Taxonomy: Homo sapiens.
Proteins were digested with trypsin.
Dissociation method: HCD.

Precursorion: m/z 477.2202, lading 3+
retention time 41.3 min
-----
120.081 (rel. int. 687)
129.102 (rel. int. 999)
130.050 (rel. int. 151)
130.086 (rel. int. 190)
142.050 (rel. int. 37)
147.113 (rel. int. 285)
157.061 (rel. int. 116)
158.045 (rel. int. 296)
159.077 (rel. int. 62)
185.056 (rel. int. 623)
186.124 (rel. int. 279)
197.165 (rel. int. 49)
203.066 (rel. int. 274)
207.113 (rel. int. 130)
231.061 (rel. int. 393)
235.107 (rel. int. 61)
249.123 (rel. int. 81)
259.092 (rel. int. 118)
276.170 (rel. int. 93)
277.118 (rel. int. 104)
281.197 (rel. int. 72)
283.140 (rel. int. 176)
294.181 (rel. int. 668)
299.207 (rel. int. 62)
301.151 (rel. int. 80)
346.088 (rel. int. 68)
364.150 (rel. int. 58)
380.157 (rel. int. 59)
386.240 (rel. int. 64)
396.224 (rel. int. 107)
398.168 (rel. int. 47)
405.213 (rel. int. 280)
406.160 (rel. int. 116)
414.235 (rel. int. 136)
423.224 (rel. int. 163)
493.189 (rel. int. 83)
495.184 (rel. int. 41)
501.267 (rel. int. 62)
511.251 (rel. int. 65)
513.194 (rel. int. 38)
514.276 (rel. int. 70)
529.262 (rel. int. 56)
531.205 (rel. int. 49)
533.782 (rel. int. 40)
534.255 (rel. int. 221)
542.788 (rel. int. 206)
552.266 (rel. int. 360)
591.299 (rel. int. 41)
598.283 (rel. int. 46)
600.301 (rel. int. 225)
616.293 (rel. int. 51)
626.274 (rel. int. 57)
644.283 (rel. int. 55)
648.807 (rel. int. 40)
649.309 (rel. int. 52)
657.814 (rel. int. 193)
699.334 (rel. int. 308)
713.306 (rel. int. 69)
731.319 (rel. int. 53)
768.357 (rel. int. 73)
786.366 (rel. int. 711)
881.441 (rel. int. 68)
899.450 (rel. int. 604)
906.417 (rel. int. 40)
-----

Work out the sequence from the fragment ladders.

Precursor (3+) at m/z 477.2202: neutral mass 1428.639 Da.

Here is the y series, read from the C-terminus and starting from water plus a proton (19.018):
y1 147.113: +128.095 = K
y2 294.181: +147.068 = F
y3 423.224: +129.043 = E
y4 552.266: +129.042 = E
y5 699.334: +147.068 = F
y6 786.366: +87.032 = S
y7 899.450: +113.084 = L/I
Subtracting the last y ion from MH+: 530.20 = residues not identified by this step

We read the b series from the N-terminus, starting from a proton (1.007):
b2 231.061: +230.054 = tentatively D + D
b3 346.088: +115.027 = D
b5 531.205: +185.117 = maybe G + K; order not shown
b6 644.283: +113.078 = L/I
b7 731.319: +87.036 = S

The steps fix [230.054]D[185.117]LSFEEFK, where a mass stands for residues that they leave open. L = Leu or Ile.

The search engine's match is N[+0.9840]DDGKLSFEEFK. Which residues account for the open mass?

N[+0.9840]D accounts for the 230.054 gap (calc. 230.054).
GK accounts for the 185.117 gap (calc. 185.116).
Whole peptide: calculated 1428.641 Da, measured 1428.639.

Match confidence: 0.99
Fragment ions: 120.081 (immonium F) | 129.102 (y1-H2O) | 130.086 (y1-NH3) | 147.113 (y1) | 186.124 (internal GK) | 203.066 (a2) | 207.113 (internal SF-CO) | 231.061 (b2) | 235.107 (internal SF) | 249.123 (internal FE-CO) | 259.092 (internal EE) | 276.170 (y2-H2O) | 277.118 (internal FE) | 294.181 (y2) | 299.207 (internal GKL) | 301.151 (internal DGK) | 346.088 (b3) | 364.150 (internal SFE) | 386.240 (internal GKLS) | 405.213 (y3-H2O) | 406.160 (internal FEE) | 414.235 (internal DGKL) | 423.224 (y3) | 493.189 (internal SFEE) | 513.194 (b5-H2O) | 514.276 (y8²⁺) | 531.205 (b5) | 533.782 (y9-H2O²⁺) | 534.255 (y4-H2O) | 542.788 (y9²⁺) | 552.266 (y4) | 591.299 (y10-H2O²⁺) | 600.301 (y10²⁺) | 616.293 (a6) | 626.274 (b6-H2O) | 644.283 (b6) | 648.807 (y11-H2O²⁺) | 649.309 (y11-H2O²⁺ 13C) | 657.814 (y11²⁺) | 699.334 (y5) | 713.306 (b7-H2O) | 731.319 (b7) | 768.357 (y6-H2O) | 786.366 (y6) | 881.441 (y7-H2O) | 899.450 (y7)